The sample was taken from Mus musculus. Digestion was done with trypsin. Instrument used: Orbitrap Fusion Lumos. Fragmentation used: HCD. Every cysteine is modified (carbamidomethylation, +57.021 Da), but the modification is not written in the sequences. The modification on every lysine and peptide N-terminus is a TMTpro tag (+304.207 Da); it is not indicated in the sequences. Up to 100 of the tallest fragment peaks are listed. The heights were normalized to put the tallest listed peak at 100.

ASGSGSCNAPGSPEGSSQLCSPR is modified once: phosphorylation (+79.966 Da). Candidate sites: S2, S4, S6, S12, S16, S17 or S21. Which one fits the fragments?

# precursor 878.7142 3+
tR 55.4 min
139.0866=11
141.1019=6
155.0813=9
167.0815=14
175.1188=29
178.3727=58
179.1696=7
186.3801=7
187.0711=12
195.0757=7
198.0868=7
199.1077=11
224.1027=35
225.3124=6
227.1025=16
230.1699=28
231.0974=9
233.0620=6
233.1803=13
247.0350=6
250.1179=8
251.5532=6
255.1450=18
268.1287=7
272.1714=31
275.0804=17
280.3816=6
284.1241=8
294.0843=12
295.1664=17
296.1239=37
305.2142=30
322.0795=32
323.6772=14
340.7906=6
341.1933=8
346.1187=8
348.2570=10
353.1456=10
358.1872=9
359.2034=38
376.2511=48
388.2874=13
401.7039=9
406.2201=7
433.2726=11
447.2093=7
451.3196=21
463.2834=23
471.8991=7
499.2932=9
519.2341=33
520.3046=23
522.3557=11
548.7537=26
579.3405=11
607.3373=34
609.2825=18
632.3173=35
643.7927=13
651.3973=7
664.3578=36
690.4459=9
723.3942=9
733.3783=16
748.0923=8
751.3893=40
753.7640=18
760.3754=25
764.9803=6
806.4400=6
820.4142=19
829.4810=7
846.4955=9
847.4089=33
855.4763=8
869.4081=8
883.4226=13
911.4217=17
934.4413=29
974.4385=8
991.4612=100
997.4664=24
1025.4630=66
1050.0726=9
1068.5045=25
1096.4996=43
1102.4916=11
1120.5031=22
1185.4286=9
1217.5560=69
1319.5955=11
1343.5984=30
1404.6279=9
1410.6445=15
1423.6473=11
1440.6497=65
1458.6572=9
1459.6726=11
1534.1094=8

Fits S12, not S16: y8 at 934.4413, y9 at 991.4612 and y11 at 1217.5560. Ion(s) y7 at 847.4089, y9 at 991.4612 and y11 at 1217.5560: match for S12, no match for S17. The ion evidence from b6 at 751.3893, b8 at 1025.4630 and b9 at 1096.4996 matches a modified S12 and not a modification on S6. S12 is the modified position, so the peptide reads ASGSGSCNAPGS(+79.97)PEGSSQLCSPR.

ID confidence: 99%
Peak annotations:
y1 +R: 175.1188
y2 +P: 272.1714
y3 +S: 359.2034
y4 +C: 519.2341
y5 +L: 632.3173
y6 +Q: 760.3754
y7 +S: 847.4089
y8 +S: 934.4413
y9 +G: 991.4612
y10 +E: 1120.5031
y11 +P: 1217.5560
y11++: 609.2825
b1 +A: 376.2511
b2 +S: 463.2834
b3 +G: 520.3046
b4 +S: 607.3373
b5 +G: 664.3578
b6 +S: 751.3893
b7 +C: 911.4217
b8 +N: 1025.4630
b9 +A: 1096.4996
y2-NH3: 255.1450
y3-H2O: 341.1933
y9-NH3: 974.4385
y10-H2O: 1102.4916
y12-H3PO4++: 643.7927
y13-H3PO4: 1343.5984
y14-H3PO4: 1440.6497
b6-H2O: 733.3783
b12-H3PO4: 1319.5955
a1: 348.2570
a4: 579.3405
a6: 723.3942
a7: 883.4226
a8: 997.4664
a9: 1068.5045
internal-PG: 155.0813
internal-EG: 187.0711
internal-PE-CO: 199.1077
internal-PE: 227.1025
internal-CN: 275.0804
internal-PEG: 284.1241
internal-PGS(+79.97): 322.0795
internal-CNA: 346.1187
cleaved tag: 305.2142